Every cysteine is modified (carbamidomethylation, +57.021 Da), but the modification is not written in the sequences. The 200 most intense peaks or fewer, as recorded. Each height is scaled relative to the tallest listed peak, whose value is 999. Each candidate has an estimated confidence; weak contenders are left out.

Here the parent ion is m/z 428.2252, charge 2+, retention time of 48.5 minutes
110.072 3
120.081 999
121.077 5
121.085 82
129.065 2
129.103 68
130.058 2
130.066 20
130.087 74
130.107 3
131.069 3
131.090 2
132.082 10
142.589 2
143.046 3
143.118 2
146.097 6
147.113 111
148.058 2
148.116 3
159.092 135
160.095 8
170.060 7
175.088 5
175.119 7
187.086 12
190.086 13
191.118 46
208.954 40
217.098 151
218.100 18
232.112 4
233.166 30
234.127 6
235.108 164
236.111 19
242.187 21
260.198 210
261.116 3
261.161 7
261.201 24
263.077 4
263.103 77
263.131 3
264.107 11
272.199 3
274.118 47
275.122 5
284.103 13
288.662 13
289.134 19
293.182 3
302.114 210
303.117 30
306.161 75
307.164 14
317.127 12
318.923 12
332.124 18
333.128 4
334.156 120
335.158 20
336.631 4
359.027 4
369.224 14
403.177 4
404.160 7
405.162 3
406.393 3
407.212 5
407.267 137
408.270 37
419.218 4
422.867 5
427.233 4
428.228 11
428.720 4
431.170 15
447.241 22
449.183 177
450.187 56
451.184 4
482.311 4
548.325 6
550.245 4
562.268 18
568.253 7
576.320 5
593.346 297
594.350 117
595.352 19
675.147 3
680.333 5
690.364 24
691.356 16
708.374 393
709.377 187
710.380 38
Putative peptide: FDWFIK
ID confidence: tentative, 50%
Runners-up: FDWFLK - tentative, 50%
Observed mass: 854.436 Da
Assigned peaks, assuming the first: [(147.113, "y1"), (260.198, "y2"), (407.267, "y3"), (593.346, "y4"), (708.374, "y5"), (263.103, "b2"), (449.183, "b3"), (129.103, "y1-H2O"), (130.087, "y1-NH3"), (242.187, "y2-H2O"), (576.320, "y4-NH3"), (288.662, "y4-NH3²⁺"), (690.364, "y5-H2O"), (431.170, "b3-H2O"), (235.108, "a2"), (419.218, "p-H2O²⁺"), (428.228, "p²⁺"), (233.166, "int(FI-CO)"), (261.161, "int(FI)"), (274.118, "int(DW-CO)"), (302.114, "int(DW)"), (306.161, "int(WF-CO)"), (334.156, "int(WF)"), (447.241, "int(WFI)"), (562.268, "int(DWFI)"), (120.081, "Imm-F"), (159.092, "Imm-W"), (121.085, "Imm-F M+1"), (131.090, "y1-NH3 M+1"), (148.116, "y1 M+1"), (160.095, "Imm-W M+1"), (236.111, "a2 M+1"), (261.201, "y2 M+1"), (264.107, "b2 M+1"), (275.122, "int(DW-CO) M+1"), (303.117, "int(DW) M+1"), (307.164, "int(WF-CO) M+1"), (335.158, "int(WF) M+1"), (408.270, "y3 M+1"), (450.187, "b3 M+1"), (594.350, "y4 M+1"), (595.352, "y4 M+2"), (709.377, "y5 M+1"), (710.380, "y5 M+2")]

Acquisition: The sample was sourced from Homo sapiens. Enzyme used for proteolysis: trypsin. Fragment ions were generated by HCD.